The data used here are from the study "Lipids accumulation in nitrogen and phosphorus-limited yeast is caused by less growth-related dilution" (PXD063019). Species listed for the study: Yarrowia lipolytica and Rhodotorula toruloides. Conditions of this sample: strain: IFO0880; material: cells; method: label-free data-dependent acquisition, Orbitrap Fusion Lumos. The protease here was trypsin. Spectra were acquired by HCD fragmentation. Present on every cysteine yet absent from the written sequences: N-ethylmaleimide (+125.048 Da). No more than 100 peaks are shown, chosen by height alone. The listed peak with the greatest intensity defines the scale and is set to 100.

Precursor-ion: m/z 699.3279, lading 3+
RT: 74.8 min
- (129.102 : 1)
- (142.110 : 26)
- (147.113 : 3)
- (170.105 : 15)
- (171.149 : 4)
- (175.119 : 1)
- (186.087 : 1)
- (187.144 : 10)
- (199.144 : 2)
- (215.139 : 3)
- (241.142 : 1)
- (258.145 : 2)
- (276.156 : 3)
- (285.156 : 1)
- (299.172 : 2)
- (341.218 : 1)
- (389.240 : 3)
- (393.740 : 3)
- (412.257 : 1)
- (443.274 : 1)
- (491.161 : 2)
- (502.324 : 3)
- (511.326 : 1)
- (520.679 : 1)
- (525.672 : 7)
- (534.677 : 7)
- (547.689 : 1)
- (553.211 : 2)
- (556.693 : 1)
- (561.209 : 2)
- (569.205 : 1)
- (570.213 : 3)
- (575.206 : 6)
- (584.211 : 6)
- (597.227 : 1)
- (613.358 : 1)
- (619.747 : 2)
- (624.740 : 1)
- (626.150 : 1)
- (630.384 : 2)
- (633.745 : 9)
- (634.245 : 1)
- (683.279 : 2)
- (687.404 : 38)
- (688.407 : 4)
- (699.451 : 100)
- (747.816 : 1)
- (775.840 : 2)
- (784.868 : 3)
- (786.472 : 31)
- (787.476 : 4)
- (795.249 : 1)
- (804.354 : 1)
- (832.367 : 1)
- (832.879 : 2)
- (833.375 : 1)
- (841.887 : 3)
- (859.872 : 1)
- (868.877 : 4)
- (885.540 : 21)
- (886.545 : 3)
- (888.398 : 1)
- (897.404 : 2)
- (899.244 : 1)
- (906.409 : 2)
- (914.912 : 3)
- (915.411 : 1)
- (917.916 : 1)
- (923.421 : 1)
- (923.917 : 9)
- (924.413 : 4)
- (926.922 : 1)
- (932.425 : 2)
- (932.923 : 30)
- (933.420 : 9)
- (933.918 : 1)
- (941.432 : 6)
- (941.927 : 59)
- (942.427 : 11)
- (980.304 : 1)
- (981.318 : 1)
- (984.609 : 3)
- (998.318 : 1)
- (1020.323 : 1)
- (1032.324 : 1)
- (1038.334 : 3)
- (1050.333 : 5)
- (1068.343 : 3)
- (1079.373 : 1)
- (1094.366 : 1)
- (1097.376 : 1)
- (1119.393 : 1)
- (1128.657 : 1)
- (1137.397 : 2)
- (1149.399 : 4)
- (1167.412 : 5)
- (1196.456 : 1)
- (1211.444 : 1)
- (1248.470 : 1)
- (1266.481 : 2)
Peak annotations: 147.113 = y(1) +K; 276.156 = y(2) +E; 389.240 = y(3) +L; 502.324 = y(4) +L; 630.384 = y(5) +Q; 687.404 = y(6) +G; 786.472 = y(7) +V; 393.740 = y(7)^2; 885.540 = y(8) +V; 443.274 = y(8)^2; 984.609 = y(9) +V; 1128.657 = y(11) +GS; 941.432 = y(18)^2; 215.139 = b(2) +TI; 1211.444 = b(12); 129.102 = y(1)-H2O; 258.145 = y(2)-H2O; 613.358 = y(5)-NH3; 832.879 = y(16)-NH3^2; 932.425 = y(18)-H2O^2; 1094.366 = b(11)-H2O; 187.144 = a(2); 171.149 = internal VV-CO; 186.087 = internal NA; 199.144 = internal VV; 285.156 = internal VGQ; 299.172 = internal GQL; 412.257 = internal GQLL; 688.407 = y(6) M+1; 787.476 = y(7) M+1; 833.375 = y(16)-NH3^2 M+1; 886.545 = y(8) M+1
Best hit: TIAENAGEEGSVVVGQLLEK with an iron(III) ion in place of three protons (+52.911 Da) (unlocalised)
Confidence: 90%
Measured neutral mass: 2094.962 Da